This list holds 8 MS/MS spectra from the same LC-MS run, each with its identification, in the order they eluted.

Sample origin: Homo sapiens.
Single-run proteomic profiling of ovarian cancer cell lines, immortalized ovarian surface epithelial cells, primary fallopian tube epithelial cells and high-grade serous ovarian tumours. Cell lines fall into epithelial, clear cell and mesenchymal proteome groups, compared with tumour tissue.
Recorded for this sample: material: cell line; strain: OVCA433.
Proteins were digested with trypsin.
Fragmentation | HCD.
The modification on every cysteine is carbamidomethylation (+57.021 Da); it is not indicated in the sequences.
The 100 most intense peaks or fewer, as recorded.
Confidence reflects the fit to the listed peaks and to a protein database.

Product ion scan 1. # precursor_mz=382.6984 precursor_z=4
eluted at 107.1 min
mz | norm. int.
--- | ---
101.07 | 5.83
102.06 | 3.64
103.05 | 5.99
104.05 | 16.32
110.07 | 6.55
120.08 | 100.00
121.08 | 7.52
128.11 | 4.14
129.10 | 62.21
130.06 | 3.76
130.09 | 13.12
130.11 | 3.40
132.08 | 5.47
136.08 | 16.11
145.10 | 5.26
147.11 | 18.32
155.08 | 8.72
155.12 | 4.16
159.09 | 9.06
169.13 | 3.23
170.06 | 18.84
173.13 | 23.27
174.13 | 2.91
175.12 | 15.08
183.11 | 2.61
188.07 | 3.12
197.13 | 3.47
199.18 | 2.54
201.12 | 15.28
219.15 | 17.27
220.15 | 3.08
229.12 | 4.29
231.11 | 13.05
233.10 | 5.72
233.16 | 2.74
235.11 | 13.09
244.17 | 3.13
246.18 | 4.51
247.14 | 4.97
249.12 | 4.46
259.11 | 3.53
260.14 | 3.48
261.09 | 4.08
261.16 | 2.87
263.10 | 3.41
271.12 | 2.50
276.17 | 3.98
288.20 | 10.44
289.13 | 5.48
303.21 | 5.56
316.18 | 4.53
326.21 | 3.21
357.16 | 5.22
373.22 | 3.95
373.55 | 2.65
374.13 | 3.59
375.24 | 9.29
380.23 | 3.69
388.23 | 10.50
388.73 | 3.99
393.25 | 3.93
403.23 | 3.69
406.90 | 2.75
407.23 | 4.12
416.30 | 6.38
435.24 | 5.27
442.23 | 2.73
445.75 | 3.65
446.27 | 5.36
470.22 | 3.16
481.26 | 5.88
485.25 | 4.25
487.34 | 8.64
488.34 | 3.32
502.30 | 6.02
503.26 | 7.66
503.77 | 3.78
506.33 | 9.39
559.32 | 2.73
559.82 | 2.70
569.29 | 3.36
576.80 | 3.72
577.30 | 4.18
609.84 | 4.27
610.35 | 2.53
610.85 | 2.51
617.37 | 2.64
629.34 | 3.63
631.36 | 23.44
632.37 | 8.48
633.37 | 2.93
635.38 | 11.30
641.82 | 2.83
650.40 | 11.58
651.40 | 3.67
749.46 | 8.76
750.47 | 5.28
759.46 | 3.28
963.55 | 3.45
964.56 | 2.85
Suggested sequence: FVEFDMKPVCKK - firm
Cleavages seen: 8 of 11
Measured neutral mass: 1526.764 Da
Fragment matches:
147.11  y1
435.24  y3
631.36  y5
316.18  y5^2+
759.46  y6
380.23  y6^2+
445.75  y7^2+
503.26  y8^2+
576.80  y9^2+
247.14  b2
129.10  y1-H2O
130.09  y1-NH3
219.15  a2
357.16  PVC internal
485.25  KPVC internal
102.06  Imm-E
104.05  Imm-M
120.08  Imm-F
121.08  Imm-F iso1
130.11  y1-H2O iso1
220.15  a2 iso1
503.77  y8^2+ iso1
577.30  y9^2+ iso1
632.37  y5 iso1
633.37  y5 iso2

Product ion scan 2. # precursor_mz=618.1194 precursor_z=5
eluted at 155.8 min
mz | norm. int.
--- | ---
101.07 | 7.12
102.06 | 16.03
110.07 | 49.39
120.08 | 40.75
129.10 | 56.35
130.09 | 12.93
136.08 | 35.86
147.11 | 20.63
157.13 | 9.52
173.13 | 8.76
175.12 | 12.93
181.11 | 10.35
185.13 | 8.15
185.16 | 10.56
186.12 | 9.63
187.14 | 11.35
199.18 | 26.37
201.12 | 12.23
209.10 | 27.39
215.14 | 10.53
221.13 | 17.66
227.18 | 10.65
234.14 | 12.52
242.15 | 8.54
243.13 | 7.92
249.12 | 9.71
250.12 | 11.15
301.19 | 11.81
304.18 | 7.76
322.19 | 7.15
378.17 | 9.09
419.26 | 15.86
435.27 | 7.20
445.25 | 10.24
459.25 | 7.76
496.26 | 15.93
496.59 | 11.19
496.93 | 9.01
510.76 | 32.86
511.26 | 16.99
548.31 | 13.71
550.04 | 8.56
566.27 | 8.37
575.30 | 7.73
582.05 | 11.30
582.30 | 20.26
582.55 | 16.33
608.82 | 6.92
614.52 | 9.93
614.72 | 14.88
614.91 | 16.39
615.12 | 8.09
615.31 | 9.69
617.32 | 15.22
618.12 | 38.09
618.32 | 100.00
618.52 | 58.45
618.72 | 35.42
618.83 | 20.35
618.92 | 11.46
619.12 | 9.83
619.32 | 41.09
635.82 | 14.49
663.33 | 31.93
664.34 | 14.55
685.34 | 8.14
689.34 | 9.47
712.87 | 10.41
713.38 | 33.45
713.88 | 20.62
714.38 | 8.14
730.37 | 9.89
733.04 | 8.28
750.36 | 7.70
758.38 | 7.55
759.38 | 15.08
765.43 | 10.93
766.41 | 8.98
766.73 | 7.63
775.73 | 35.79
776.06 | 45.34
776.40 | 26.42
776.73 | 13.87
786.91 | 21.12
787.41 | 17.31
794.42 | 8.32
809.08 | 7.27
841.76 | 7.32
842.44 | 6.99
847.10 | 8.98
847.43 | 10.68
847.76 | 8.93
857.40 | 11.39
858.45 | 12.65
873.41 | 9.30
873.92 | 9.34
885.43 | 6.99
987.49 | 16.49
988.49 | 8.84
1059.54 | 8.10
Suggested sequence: HALLEEENRVWHLVRPTDEVDEGKSK - good
Cleavages seen: 12 of 25
Measured neutral mass: 3085.561 Da
Fragment matches:
147.11  y1
234.14  y2
419.26  y4
548.31  y5
663.33  y6
730.37  y13^2+
786.91  y14^2+
209.10  b2
322.19  b3
435.27  b4
689.34  b11^2+
775.73  b19^3+
847.10  b21^3+
129.10  y1-H2O
130.09  y1-NH3
304.18  b3-H2O
181.11  a2
614.52  prec-H2O^5+
614.72  prec-NH3^5+
618.12  prec^5+
102.06  Imm-E
110.07  Imm-H
614.91  prec-NH3^5+ iso1
615.12  prec-NH3^5+ iso2
618.32  prec^5+ iso1
618.52  prec^5+ iso2
618.72  prec^5+ iso3
664.34  y6 iso1
776.06  b19^3+ iso1
776.40  b19^3+ iso2
776.73  b19^3+ iso3
787.41  y14^2+ iso1
847.43  b21^3+ iso1
847.76  b21^3+ iso2

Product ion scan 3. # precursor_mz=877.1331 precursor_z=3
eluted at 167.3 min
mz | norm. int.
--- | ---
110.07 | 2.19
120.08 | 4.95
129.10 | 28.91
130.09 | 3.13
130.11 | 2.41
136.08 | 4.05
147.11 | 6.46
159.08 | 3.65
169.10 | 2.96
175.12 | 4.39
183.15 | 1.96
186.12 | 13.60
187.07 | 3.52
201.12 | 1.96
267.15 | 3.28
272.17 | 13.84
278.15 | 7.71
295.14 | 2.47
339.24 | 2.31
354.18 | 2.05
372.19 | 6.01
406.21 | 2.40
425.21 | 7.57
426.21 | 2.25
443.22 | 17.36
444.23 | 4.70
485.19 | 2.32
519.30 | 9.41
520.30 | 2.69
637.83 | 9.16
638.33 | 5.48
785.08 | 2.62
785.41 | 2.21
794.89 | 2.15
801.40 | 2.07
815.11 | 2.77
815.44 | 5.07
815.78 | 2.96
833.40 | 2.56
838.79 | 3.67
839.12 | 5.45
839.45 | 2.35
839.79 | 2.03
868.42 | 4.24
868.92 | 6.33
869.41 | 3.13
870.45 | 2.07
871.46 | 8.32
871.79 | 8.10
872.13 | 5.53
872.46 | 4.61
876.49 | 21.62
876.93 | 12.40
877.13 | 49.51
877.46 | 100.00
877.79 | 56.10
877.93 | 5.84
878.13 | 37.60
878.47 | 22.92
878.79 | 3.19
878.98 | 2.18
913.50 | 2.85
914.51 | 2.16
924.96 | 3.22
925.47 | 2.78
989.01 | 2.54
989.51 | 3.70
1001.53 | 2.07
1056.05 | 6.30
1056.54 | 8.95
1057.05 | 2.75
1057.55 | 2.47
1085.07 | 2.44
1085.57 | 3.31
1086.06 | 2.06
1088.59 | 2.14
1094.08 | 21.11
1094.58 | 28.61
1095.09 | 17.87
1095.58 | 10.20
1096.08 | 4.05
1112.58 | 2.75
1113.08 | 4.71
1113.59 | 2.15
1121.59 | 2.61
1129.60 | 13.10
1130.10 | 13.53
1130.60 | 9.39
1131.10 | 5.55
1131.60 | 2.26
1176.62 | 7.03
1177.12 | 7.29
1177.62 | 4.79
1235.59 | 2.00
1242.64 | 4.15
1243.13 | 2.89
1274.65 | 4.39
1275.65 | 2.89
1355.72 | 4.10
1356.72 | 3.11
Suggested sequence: DAGKAPLKIFAQDGEGQRIDIQMK - firm
Cleavages seen: 14 of 23
Measured neutral mass: 2628.377 Da
Fragment matches:
147.11  y1
278.15  y2
406.21  y3
519.30  y4
1088.59  y9
1274.65  y11
637.83  y11^2+
794.89  y14^2+
868.42  y15^2+
924.96  y16^2+
989.01  y17^2+
1094.08  y19^2+
1129.60  y20^2+
815.11  y22^3+
838.79  y23^3+
187.07  b2
372.19  b4
443.22  b5
1355.72  b13
1056.05  b20^2+
1112.58  b21^2+
1176.62  b22^2+
129.10  y1-H2O
130.09  y1-NH3
1085.07  y19-H2O^2+
354.18  b4-H2O
425.21  b5-H2O
159.08  a2
871.46  prec-NH3^3+
877.13  prec^3+
169.10  AP internal
186.12  GK internal
339.24  PLK internal
120.08  Imm-F
130.11  y1-H2O iso1
444.23  b5 iso1
520.30  y4 iso1
638.33  y11^2+ iso1
815.44  y22^3+ iso1
815.78  y22^3+ iso2
839.12  y23^3+ iso1
839.45  y23^3+ iso2
839.79  y23^3+ iso3
868.92  y15^2+ iso1
871.79  prec-NH3^3+ iso1
872.13  prec-NH3^3+ iso2
872.46  prec-NH3^3+ iso3
877.46  prec^3+ iso1
877.79  prec^3+ iso2
878.13  prec^3+ iso3
925.47  y16^2+ iso1
989.51  y17^2+ iso1
1056.54  b20^2+ iso1
1057.05  b20^2+ iso2
1057.55  b20^2+ iso3
1085.57  y19-H2O^2+ iso1
1094.58  y19^2+ iso1
1095.09  y19^2+ iso2
1095.58  y19^2+ iso3
1113.08  b21^2+ iso1
1113.59  b21^2+ iso2
1130.10  y20^2+ iso1
1130.60  y20^2+ iso2
1131.10  y20^2+ iso3
1177.12  b22^2+ iso1
1177.62  b22^2+ iso2
1275.65  y11 iso1
1356.72  b13 iso1

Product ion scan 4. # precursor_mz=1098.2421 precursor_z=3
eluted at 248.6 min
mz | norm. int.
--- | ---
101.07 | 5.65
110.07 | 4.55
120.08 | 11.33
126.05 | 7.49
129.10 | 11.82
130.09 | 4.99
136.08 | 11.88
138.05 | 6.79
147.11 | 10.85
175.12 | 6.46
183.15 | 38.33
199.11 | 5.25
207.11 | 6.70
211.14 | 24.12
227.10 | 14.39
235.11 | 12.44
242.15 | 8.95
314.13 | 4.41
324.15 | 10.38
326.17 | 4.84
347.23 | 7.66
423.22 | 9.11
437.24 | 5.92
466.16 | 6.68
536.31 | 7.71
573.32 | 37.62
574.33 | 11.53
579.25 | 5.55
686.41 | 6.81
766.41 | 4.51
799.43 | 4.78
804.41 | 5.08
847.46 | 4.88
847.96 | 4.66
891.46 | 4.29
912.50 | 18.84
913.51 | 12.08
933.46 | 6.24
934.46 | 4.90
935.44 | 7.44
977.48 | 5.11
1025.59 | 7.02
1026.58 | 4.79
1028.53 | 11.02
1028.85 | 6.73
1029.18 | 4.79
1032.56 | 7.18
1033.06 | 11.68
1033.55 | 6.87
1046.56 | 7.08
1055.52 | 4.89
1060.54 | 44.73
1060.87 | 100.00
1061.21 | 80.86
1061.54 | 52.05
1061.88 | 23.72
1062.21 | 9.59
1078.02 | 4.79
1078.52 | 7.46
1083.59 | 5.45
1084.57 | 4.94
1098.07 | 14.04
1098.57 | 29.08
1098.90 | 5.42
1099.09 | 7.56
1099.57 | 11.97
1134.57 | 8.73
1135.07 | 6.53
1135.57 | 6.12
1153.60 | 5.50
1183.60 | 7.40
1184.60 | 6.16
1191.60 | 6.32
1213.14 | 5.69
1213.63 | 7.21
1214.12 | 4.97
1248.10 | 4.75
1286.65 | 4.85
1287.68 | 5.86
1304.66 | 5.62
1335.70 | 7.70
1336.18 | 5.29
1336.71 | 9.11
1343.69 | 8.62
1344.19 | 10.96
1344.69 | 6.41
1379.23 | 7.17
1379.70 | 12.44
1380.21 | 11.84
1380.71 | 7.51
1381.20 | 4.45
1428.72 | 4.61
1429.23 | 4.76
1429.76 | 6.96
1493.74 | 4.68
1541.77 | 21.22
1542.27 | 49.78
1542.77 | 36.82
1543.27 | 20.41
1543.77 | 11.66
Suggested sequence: LPPEVANFMQLVELDVSRNDIPEIPESIK - firm
Cleavages seen: 13 of 28
Measured neutral mass: 3291.704 Da
Fragment matches:
147.11  y1
347.23  y3
573.32  y5
686.41  y6
912.50  y8
1025.59  y9
1083.59  y19^2+
1213.14  y21^2+
1286.65  y22^2+
1343.69  y23^2+
1379.23  y24^2+
1428.72  y25^2+
1541.77  y27^2+
211.14  b2
437.24  b4
536.31  b5
1134.57  b20^2+
129.10  y1-H2O
130.09  y1-NH3
183.15  a2
314.13  PES internal
324.15  PPE internal
326.17  PEV internal
423.22  PPEV internal
101.07  Imm-Q
120.08  Imm-F
574.33  y5 iso1
913.51  y8 iso1
1135.07  b20^2+ iso1
1135.57  b20^2+ iso2
1213.63  y21^2+ iso1
1344.19  y23^2+ iso1
1344.69  y23^2+ iso2
1429.23  y25^2+ iso1
1542.27  y27^2+ iso1
1542.77  y27^2+ iso2
1543.27  y27^2+ iso3

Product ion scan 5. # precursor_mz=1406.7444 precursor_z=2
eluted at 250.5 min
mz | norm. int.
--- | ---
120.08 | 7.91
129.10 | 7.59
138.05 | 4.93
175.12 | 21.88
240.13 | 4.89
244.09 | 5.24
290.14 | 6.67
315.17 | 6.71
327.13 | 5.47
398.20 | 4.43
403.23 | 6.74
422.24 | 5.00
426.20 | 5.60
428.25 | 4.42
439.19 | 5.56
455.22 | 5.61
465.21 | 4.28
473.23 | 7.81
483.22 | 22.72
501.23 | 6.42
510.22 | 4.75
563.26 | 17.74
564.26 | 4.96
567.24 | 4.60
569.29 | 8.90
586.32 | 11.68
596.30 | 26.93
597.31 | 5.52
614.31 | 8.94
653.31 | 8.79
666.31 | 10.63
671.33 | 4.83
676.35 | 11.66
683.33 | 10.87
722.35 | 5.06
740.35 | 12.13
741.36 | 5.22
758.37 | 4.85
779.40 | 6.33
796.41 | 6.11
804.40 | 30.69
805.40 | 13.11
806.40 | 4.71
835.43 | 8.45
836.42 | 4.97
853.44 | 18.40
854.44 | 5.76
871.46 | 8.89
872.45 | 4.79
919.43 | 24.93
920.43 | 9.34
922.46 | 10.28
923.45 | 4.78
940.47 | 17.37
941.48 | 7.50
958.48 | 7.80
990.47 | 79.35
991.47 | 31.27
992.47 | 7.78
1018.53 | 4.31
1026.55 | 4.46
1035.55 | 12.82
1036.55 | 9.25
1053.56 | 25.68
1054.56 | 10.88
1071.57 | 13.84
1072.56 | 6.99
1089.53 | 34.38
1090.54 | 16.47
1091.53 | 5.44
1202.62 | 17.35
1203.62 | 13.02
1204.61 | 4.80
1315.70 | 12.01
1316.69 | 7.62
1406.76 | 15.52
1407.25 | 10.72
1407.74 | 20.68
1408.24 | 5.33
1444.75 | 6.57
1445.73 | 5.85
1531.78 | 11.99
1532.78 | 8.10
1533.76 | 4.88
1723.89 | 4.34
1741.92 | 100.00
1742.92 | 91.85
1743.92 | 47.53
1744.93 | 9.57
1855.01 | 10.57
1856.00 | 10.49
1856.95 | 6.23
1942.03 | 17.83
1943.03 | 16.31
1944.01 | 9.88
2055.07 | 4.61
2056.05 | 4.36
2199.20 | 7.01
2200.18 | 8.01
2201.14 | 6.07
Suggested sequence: GEGTGVLGSLSLPLSELLVADQLCLDR - firm
Cleavages seen: 21 of 26
Measured neutral mass: 2811.474 Da
Fragment matches:
175.12  y1
290.14  y2
403.23  y3
563.26  y4
676.35  y5
804.40  y6
919.43  y7
990.47  y8
1089.53  y9
1202.62  y10
1315.70  y11
1444.75  y12
1531.78  y13
1741.92  y15
1855.01  y16
1942.03  y17
2199.20  y20
244.09  b3
501.23  b6
614.31  b7
671.33  b8
758.37  b9
871.46  b10
958.48  b11
1071.57  b12
1723.89  y15-H2O
327.13  b4-H2O
483.22  b6-H2O
596.30  b7-H2O
740.35  b9-H2O
853.44  b10-H2O
940.47  b11-H2O
1053.56  b12-H2O
473.23  a6
586.32  a7
315.17  GTGV internal
564.26  y4 iso1
597.31  b7-H2O iso1
741.36  b9-H2O iso1
805.40  y6 iso1
806.40  y6 iso2
854.44  b10-H2O iso1
920.43  y7 iso1
941.48  b11-H2O iso1
991.47  y8 iso1
992.47  y8 iso2
1054.56  b12-H2O iso1
1090.54  y9 iso1
1091.53  y9 iso2
1203.62  y10 iso1
1532.78  y13 iso1
1742.92  y15 iso1
1743.92  y15 iso2
1744.93  y15 iso3
1856.00  y16 iso1
1943.03  y17 iso1

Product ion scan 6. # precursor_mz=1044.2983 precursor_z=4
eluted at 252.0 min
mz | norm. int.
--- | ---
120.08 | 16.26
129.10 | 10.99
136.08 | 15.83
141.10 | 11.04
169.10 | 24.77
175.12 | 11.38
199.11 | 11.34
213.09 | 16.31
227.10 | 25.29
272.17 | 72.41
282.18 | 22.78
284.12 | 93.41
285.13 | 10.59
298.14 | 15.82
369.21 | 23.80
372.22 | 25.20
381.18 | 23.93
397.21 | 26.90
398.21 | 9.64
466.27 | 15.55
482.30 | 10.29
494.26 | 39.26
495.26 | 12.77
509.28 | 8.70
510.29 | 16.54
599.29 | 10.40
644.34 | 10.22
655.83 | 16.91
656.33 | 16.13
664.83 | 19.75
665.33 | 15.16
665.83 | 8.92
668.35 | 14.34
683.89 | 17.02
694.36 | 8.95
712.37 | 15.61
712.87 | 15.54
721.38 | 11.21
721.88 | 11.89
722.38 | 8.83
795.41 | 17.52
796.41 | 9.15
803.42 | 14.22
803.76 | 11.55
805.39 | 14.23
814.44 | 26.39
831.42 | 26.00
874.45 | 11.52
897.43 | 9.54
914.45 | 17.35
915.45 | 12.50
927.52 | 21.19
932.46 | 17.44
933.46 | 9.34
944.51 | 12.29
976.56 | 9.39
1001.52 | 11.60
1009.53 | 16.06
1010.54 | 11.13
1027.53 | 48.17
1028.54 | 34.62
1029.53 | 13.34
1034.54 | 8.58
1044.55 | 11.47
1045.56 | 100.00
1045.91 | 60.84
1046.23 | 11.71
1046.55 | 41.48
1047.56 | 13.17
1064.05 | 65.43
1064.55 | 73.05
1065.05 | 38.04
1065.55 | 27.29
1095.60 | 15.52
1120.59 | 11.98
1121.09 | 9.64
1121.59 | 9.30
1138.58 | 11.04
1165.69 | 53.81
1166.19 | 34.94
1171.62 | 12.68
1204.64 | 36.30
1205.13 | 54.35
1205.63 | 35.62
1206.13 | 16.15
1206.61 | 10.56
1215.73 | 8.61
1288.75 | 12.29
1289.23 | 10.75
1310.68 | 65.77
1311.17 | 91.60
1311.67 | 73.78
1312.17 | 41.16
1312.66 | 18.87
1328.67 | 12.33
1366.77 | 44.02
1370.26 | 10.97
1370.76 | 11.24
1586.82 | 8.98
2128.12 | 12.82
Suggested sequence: QAHALFYTLPEGLLPDPALPCGLLFSTLETITGQHPAGK - firm
Cleavages seen: 16 of 38
Measured neutral mass: 4173.164 Da
Fragment matches:
372.22  y4
509.28  y5
694.36  y7
795.41  y8
1009.53  y10
1138.58  y11
1586.82  y15
1064.05  y20^2+
1120.59  y21^2+
1204.64  y23^2+
803.42  y23^3+
1310.68  y25^2+
668.35  b6
831.42  b7
932.46  b8
1328.67  b12
664.83  b12^2+
721.38  b13^2+
129.10  y1-H2O
914.45  b8-H2O
1027.53  b9-H2O
655.83  b12-H2O^2+
712.37  b13-H2O^2+
2128.12  b20-NH3
282.18  PAL internal
284.12  PEG internal
381.18  PDPA internal
397.21  LPEG internal
494.26  PDPAL internal
495.26  ALFY internal
510.29  PEGLL internal
120.08  Imm-F
136.08  Imm-Y
285.13  PEG internal iso1
398.21  LPEG internal iso1
656.33  b12-H2O^2+ iso1
665.33  b12^2+ iso1
665.83  b12^2+ iso2
712.87  b13-H2O^2+ iso1
721.88  b13^2+ iso1
722.38  b13^2+ iso2
796.41  y8 iso1
803.76  y23^3+ iso1
915.45  b8-H2O iso1
933.46  b8 iso1
1010.54  y10 iso1
1028.54  b9-H2O iso1
1029.53  b9-H2O iso2
1064.55  y20^2+ iso1
1065.05  y20^2+ iso2
1065.55  y20^2+ iso3
1121.09  y21^2+ iso1
1121.59  y21^2+ iso2
1205.13  y23^2+ iso1
1205.63  y23^2+ iso2
1206.13  y23^2+ iso3
1311.17  y25^2+ iso1
1311.67  y25^2+ iso2
1312.17  y25^2+ iso3

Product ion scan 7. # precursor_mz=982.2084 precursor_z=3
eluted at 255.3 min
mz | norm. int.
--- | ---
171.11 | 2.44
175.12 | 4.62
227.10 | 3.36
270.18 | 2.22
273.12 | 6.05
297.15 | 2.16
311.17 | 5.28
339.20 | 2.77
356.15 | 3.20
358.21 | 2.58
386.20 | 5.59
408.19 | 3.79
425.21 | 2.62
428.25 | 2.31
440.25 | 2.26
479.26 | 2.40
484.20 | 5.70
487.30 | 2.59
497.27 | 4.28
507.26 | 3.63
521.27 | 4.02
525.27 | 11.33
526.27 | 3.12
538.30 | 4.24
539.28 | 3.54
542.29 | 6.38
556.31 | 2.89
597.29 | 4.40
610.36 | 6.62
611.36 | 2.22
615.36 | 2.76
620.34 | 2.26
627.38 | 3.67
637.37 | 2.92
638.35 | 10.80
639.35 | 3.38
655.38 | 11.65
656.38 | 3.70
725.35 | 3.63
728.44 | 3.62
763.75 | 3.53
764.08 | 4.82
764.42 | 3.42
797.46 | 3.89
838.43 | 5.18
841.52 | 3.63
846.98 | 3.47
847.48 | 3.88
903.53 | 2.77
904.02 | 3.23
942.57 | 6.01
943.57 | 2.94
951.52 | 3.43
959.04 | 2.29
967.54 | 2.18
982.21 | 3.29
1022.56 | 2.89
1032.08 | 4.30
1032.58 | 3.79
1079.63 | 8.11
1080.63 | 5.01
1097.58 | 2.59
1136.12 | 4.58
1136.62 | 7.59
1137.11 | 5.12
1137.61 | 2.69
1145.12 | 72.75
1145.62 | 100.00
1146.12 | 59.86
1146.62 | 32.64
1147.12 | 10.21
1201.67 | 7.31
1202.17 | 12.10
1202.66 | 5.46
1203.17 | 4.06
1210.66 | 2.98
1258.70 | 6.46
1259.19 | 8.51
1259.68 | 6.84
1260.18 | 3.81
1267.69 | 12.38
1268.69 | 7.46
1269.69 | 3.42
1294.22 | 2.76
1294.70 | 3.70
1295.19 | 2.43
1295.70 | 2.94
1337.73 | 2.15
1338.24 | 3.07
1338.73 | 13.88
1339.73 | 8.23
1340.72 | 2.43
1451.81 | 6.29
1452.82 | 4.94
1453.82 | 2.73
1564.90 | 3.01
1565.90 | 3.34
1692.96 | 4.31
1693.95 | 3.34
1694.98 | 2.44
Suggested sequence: LGVSANLPEEQLGALLAGMHTLLQQALR with an M+1 precursor - good
Cleavages seen: 22 of 27
Measured neutral mass: 2943.603 Da (M+1 peak)
Fragment matches:
175.12  y1
487.30  y4
615.36  y5
728.44  y6
841.52  y7
942.57  y8
1079.63  y9
1210.66  y10
1267.69  y11
1338.73  y12
1451.81  y13
1564.90  y14
1692.96  y16
846.98  y16^2+
903.53  y17^2+
967.54  y18^2+
1032.08  y19^2+
1145.12  y21^2+
1201.67  y22^2+
1258.70  y23^2+
1294.22  y24^2+
1337.73  y25^2+
171.11  b2
270.18  b3
428.25  b5
542.29  b6
655.38  b7
959.04  y18-NH3^2+
1136.12  y21-H2O^2+
1136.62  y21-NH3^2+
339.20  b4-H2O
525.27  b6-NH3
637.37  b7-H2O
638.35  b7-NH3
627.38  a7
227.10  PE internal
273.12  SAN internal
356.15  PEE internal
386.20  SANL internal
484.20  PEEQ internal
597.29  PEEQL internal
526.27  b6-NH3 iso1
639.35  b7-NH3 iso1
656.38  b7 iso1
847.48  y16^2+ iso1
904.02  y17^2+ iso1
943.57  y8 iso1
1032.58  y19^2+ iso1
1080.63  y9 iso1
1145.62  y21^2+ iso1
1146.12  y21^2+ iso2
1146.62  y21^2+ iso3
1202.17  y22^2+ iso1
1202.66  y22^2+ iso2
1203.17  y22^2+ iso3
1268.69  y11 iso1
1269.69  y11 iso2
1338.24  y25^2+ iso1
1339.73  y12 iso1
1452.82  y13 iso1
1453.82  y13 iso2
1565.90  y14 iso1
1693.95  y16 iso1

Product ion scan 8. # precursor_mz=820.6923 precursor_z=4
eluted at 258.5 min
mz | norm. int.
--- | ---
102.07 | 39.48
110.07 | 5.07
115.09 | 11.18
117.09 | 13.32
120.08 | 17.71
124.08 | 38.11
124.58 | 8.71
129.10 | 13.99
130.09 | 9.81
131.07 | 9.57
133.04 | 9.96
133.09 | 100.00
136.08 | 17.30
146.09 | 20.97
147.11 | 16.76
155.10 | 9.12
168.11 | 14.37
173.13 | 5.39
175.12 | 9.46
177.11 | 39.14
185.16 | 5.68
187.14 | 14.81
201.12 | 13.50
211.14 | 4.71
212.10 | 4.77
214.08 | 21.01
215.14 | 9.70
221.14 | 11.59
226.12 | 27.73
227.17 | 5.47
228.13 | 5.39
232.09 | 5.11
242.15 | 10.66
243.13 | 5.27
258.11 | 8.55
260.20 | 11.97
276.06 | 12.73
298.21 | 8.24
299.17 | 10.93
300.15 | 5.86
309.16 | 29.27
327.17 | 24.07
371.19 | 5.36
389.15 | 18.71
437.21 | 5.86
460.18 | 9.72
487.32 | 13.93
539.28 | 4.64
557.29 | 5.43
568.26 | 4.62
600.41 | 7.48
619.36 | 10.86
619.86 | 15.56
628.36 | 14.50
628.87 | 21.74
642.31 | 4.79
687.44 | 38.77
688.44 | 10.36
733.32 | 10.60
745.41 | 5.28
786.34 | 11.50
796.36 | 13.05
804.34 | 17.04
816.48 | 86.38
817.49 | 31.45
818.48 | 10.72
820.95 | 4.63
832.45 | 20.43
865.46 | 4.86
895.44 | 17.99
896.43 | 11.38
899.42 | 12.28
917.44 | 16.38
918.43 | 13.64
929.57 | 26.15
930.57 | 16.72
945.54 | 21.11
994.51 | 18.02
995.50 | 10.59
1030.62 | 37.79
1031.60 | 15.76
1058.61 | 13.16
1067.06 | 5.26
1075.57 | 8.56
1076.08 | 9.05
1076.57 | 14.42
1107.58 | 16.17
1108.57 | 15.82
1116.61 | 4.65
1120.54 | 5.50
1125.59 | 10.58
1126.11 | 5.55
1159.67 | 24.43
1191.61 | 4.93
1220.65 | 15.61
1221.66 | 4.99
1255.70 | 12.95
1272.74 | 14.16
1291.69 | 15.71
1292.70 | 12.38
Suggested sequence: GSSLCDIAILVVDIMHGLEPQTIESINLLK with an M+1 precursor - good
Cleavages seen: 15 of 29
Measured neutral mass: 3278.740 Da (M+1 peak)
Fragment matches:
147.11  y1
260.20  y2
187.14  y3^2+
487.32  y4
600.41  y5
687.44  y6
816.48  y7
929.57  y8
1030.62  y9
1255.70  y11
628.36  y11^2+
1075.57  y19^2+
232.09  b3
733.32  b7
804.34  b8
917.44  b9
129.10  y1-H2O
130.09  y1-NH3
619.36  y11-H2O^2+
619.86  y11-NH3^2+
214.08  b3-H2O
327.17  b4-H2O
786.34  b8-H2O
899.42  b9-H2O
298.21  IAI internal
300.15  DIA internal
389.15  LCD internal
437.21  HGLE internal
460.18  CDIA internal
110.07  Imm-H
133.04  Imm-C(cam)
688.44  y6 iso1
817.49  y7 iso1
930.57  y8 iso1
1076.08  y19^2+ iso1
1076.57  y19^2+ iso2